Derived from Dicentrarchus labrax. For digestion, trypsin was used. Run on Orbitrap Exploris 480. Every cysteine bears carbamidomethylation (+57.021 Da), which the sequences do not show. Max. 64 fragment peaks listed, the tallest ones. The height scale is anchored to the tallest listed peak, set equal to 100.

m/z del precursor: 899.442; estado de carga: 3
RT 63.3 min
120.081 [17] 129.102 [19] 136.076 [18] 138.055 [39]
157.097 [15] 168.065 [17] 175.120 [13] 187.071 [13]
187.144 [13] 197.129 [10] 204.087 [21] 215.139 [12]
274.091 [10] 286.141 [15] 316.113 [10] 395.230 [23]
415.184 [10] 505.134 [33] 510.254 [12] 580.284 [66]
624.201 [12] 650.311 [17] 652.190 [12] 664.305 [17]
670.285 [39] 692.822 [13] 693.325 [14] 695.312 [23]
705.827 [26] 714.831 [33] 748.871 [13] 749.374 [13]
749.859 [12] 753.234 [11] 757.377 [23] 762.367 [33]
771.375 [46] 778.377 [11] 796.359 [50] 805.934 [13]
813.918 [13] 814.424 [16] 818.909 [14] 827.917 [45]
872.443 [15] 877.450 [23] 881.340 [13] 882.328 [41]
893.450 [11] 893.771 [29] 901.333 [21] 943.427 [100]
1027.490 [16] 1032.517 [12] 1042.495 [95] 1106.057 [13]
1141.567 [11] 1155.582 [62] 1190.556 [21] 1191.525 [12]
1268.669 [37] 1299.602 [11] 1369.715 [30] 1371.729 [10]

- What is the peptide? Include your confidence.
  VGEEAFKEHYHTLIVFTDGAYNR, probability 0.99

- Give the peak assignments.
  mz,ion
943.427,y8+
1042.495,y9+
580.284,y5+
1155.582,y10+
796.359,y7+
771.375,b13++
827.917,b14++
1268.669,y11+
714.831,b12++
762.367,b13-H2O++
1369.715,y12+
893.771,parent-NH3+++
705.827,b12-H2O++
877.450,b15++
695.312,y6+
1190.556,b10+
129.102,a2+
136.076,imm. Y
664.305,b11++
120.081,imm. F
1027.490,b9+
157.097,b2+
286.141,b3+
818.909,b14-H2O++
187.144,internal-TL-CO
1106.057,y18++
187.071,internal-GE
175.120,y1+
215.139,internal-TL
1032.517,y17++
893.450,parent-H2O+++
1141.567,y19++
197.129,internal-TL-H2O
316.113,internal-GEE
415.184,b4+

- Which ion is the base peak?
  The peak at m/z 943.427 is y8+: the last 8 residues (FTDGAYNR), charge 1+.

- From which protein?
  C3/C5 convertase (LOC127363596, A0A8C4EH92), residues 378 to 400.

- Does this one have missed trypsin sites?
  Total missed: 1 (after K7).